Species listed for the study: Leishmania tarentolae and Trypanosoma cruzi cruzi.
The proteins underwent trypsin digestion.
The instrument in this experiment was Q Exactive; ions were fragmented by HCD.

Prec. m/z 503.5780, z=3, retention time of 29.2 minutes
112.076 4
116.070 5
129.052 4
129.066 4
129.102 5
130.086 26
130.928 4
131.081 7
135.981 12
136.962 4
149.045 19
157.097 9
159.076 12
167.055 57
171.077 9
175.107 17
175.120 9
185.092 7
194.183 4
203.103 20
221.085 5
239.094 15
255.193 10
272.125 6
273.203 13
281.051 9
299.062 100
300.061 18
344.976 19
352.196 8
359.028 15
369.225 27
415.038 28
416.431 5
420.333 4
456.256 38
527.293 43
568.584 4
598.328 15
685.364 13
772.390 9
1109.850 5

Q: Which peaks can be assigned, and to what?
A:
mz,ion
175.11,a2
175.12,y1
185.09,b2-18
203.10,b2
272.13,b3-18
352.20,y3-17
369.23,y3
456.26,y4
527.29,y5
598.33,y6
685.36,y7
772.39,y8

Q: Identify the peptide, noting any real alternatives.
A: TTSTASSTSSAASPPR, 99%

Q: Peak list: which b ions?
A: b2.

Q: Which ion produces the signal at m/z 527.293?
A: Ion y5 is the peak at m/z 527.293: the last 5 residues (ASPPR), charge 1+.

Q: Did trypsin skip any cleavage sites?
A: None.

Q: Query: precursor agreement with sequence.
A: By calculation the m/z is 503.5778, which means an error of +0.5 ppm.